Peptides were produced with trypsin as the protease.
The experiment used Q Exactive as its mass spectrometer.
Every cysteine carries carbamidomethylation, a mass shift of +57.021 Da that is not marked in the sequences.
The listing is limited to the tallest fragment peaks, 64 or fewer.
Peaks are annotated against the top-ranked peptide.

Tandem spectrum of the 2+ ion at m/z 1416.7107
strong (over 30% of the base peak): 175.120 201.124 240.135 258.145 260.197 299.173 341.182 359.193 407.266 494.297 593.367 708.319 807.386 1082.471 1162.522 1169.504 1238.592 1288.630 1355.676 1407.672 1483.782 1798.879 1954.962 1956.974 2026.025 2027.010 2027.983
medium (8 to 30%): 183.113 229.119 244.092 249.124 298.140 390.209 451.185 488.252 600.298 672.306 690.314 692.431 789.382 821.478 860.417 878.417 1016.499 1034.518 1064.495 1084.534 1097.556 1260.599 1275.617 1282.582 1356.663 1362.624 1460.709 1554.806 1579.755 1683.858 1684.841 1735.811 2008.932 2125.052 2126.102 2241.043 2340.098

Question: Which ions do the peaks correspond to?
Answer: 494.30 y4; 1798.88 y15; 708.32 b7; 1954.96 y17; 593.37 y5; 1483.78 y12; 258.15 b3; 1355.68 y11; 807.39 b8; 341.18 b4-18; 260.20 y2; 407.27 y3; 359.19 b4; 201.12 int(VT); 240.14 b3-18; 690.31 b7-18; 451.19 int(TFSD); 229.12 int(EV); 1683.86 y14; 789.38 b8-18; 1735.81 b17; 692.43 y6; 488.25 b5-18; 1034.52 b11; 860.42 b9-18; 821.48 y7; 249.12 int(TF); 1016.50 b11-18; 183.11 int(VT-18); 1554.81 y13

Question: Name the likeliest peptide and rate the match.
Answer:
* TGVTFSDVAGVDEAKEEFEEVVSFLK, probability 0.99